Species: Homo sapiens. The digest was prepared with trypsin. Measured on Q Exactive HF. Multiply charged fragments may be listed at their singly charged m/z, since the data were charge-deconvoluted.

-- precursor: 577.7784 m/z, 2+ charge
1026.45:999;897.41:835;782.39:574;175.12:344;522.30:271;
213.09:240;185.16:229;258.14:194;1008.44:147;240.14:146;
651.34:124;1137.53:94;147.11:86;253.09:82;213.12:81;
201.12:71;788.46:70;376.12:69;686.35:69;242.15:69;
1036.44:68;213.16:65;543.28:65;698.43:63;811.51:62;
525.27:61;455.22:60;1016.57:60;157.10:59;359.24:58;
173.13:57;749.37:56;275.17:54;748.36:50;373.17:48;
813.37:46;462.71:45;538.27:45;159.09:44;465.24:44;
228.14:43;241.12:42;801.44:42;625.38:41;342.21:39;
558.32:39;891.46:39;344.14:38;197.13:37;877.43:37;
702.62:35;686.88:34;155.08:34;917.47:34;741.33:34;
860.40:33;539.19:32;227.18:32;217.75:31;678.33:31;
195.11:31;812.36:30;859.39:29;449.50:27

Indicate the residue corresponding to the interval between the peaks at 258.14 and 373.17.
Taking the difference yields 115.03, in agreement with aspartate (D), residue mass 115.03.

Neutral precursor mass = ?
(m/z − 1.00728) × 2 = 1153.542 Da.

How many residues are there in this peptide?
9 residues in total.

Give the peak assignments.
y1: 175.12
y3: 359.24
y4: 522.30
y5: 651.34
y6: 782.39
y7: 897.41
y8: 1026.45
b2: 258.14
b3: 373.17
y3-NH3: 342.21
y8-H2O: 1008.44
b2-H2O: 240.14
b2-NH3: 241.12
internal EDM: 376.12

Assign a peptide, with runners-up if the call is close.
KEDMEYALR (almost certain)

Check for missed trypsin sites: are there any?
The peptide has 1, after K1.

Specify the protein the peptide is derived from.
Serine/arginine-rich splicing factor 9 (SRSF9, Q13242), residues 155 to 163.

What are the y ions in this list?
y1, y3, y4, y5, y6, y7 and y8.

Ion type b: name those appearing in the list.
b2 and b3.